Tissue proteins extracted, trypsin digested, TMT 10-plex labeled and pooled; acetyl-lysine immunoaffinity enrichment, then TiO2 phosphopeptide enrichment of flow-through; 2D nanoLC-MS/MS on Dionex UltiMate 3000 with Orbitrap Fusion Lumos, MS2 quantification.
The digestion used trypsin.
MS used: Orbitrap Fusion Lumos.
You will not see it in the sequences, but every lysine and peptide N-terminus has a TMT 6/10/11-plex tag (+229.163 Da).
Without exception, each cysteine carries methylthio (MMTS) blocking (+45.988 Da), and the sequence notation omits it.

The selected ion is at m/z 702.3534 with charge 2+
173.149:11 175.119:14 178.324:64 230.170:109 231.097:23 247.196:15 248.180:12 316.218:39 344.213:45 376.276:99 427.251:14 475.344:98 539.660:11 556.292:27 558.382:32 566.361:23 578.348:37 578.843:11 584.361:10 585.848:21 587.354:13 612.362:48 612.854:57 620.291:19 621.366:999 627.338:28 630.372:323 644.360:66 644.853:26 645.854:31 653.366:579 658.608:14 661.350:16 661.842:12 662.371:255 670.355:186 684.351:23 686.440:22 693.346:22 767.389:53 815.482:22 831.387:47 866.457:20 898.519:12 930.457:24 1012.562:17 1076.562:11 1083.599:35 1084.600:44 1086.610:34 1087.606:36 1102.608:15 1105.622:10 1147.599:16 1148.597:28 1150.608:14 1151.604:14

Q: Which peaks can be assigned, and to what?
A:
tag ion 230.170
a1 316.218
b1 344.213
y1 376.276
b2-CH4SO 427.251
y2 475.344
b3-CH4SO 556.292
y3-H3PO4 558.382
b3 620.291
p-H3PO4++ 653.366
p-CH4SO++ 670.355
b4-CH4SO 684.351
y4-H3PO4 686.440
p-H2O++ 693.346
y4-NH3 767.389
y5-H3PO4 815.482
b5-H3PO4 831.387
b6-H3PO4 930.457

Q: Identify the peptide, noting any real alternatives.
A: NM[Oxidation]EQT[Phospho]VK
How sure: 0.99

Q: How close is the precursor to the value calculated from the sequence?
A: The m/z calculates to 702.3539, so the error is -0.8 ppm.

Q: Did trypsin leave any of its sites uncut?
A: Count: 0.

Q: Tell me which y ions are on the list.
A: y1 and y2.

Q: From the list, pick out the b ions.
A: b1 and b3.